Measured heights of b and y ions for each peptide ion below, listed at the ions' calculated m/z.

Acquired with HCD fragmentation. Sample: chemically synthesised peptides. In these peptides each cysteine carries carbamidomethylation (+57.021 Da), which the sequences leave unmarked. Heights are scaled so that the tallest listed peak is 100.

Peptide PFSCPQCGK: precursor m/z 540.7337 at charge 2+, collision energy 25
[147.113 3] = y1
[204.134 6] = y2
[245.128 39] = b2
[332.160 13] = b3
[364.165 8] = y3
[375.157 2] = y6(2+)
[418.673 1] = y7(2+)
[492.191 17] = b4
[589.276 42] = y5
[717.302 3] = b6
[749.307 16] = y6
[836.339 100] = y7
[877.333 2] = b7
[934.355 2] = b8
[983.407 35] = y8

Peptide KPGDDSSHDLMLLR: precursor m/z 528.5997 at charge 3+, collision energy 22
[175.119 2] = y1
[226.155 3] = b2
[401.287 4] = y3
[412.680 18] = b8(2+)
[449.252 10] = y7(2+)
[470.194 44] = b9(2+)
[513.230 8] = b5
[526.736 31] = b10(2+)
[532.328 23] = y4
[536.284 13] = y9(2+)
[592.256 4] = b11(2+)
[593.798 7] = y10(2+)
[645.412 18] = y5
[679.822 14] = y12(2+)
[687.294 8] = b7
[728.348 100] = y13(2+)
[760.439 26] = y6

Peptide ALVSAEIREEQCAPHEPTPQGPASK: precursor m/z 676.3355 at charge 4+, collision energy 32
[147.113 10] = y1
[185.128 67] = b2
[234.145 12] = y2
[284.197 8] = b3
[342.687 4] = y7(2+)
[402.235 9] = y4
[459.256 17] = y5
[574.788 4] = y11(2+)
[623.315 20] = y12(2+)
[658.833 3] = y13(2+)
[673.650 2] = y18(3+)
[673.658 2] = b18(3+)
[684.367 25] = y7
[711.344 6] = y19(3+)
[738.849 3] = y14(2+)
[754.359 19] = y20(3+)
[778.038 19] = y21(3+)
[807.048 100] = y22(3+)
[840.071 100] = y23(3+)
[877.766 4] = y24(3+)
[882.468 54] = y9
[1009.971 7] = y18(2+)
[1011.511 10] = y10
[1245.622 10] = y12

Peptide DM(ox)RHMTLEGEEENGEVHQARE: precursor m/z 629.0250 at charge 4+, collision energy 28
[148.060 29] = y1
[278.618 11] = b4(2+)
[304.162 6] = y2
[320.662 25] = y5(2+)
[344.139 22] = b5(2+)
[370.196 23] = y6(2+)
[375.199 21] = y3
[394.663 63] = b6(2+)
[434.717 5] = y7(2+)
[451.205 39] = b7(2+)
[463.228 9] = y8(2+)
[503.257 42] = y4
[515.726 72] = b8(2+)
[520.249 19] = y9(2+)
[544.237 16] = b9(2+)
[549.224 3] = b14(3+)
[556.230 29] = b4
[584.771 16] = y10(2+)
[608.758 40] = b10(2+)
[625.261 28] = b16(3+)
[640.316 67] = y5
[649.292 32] = y11(2+)
[673.279 14] = b11(2+)
[687.270 10] = b5
[713.813 18] = y12(2+)
[737.800 11] = b12(2+)
[739.385 28] = y6
[742.324 100] = y13(2+)
[788.318 12] = b6
[806.845 54] = y14(2+)
[823.333 10] = b14(2+)
[863.387 27] = y15(2+)
[887.854 19] = b15(2+)
[901.402 6] = b7
[913.911 14] = y16(2+)
[925.449 12] = y8
[1039.492 11] = y9

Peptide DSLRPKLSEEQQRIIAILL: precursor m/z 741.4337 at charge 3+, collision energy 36
[132.102 29] = y1
[203.066 2] = b2
[245.186 50] = y2
[285.156 1] = b5(2+)
[405.745 2] = b7(2+)
[472.251 9] = b4
[513.783 2] = b9(2+)
[569.304 2] = b5
[578.304 2] = b10(2+)
[697.399 5] = b6
[706.362 1] = b12(2+)
[784.413 12] = b13(2+)
[810.483 2] = b7
[840.955 13] = b14(2+)
[897.497 16] = b15(2+)
[897.515 16] = b8
[933.016 100] = b16(2+)
[989.558 81] = b17(2+)
[1046.100 17] = b18(2+)

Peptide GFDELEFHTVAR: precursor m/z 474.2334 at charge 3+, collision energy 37
[175.119 38] = y1
[205.097 32] = b2
[246.156 19] = y2
[292.169 37] = y5(2+)
[320.124 10] = b3
[345.224 26] = y3
[365.703 21] = y6(2+)
[430.225 9] = y7(2+)
[446.272 100] = y4
[486.767 16] = y8(2+)
[488.214 1] = b8(2+)
[583.331 89] = y5
[608.801 5] = y10(2+)
[730.399 89] = y6
[859.442 68] = y7
[972.526 23] = y8

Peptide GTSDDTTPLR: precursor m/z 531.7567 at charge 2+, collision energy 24
[159.076 60] = b2
[175.119 15] = y1
[246.108 3] = b3
[361.135 13] = b4
[385.256 85] = y3
[452.722 39] = y8(2+)
[476.162 15] = b5
[486.303 51] = y4
[503.246 15] = y9(2+)
[577.210 6] = b6
[587.351 58] = y5
[678.258 8] = b7
[702.378 57] = y6
[817.405 53] = y7
[904.437 100] = y8

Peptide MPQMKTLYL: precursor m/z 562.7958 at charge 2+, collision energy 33
[132.102 37] = y1
[229.101 10] = b2
[295.165 68] = y2
[357.159 44] = b3
[415.717 1] = b7(2+)
[488.200 10] = b4
[497.276 100] = y8(2+)
[509.297 2] = y4
[616.295 10] = b5
[637.392 19] = y5
[717.342 13] = b6
[768.432 35] = y6
[830.426 17] = b7
[896.491 19] = y7
[993.544 31] = y8

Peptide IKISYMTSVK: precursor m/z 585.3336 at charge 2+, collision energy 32
[147.113 11] = y1
[242.186 34] = b2
[246.181 3] = y2
[333.213 8] = y3
[355.270 16] = b3
[434.261 9] = y4
[442.302 1] = b4
[528.792 42] = y9(2+)
[565.301 8] = y5
[728.365 11] = y6
[815.397 58] = y7
[924.486 1] = b8
[928.481 100] = y8
[1023.554 1] = b9
[1056.576 6] = y9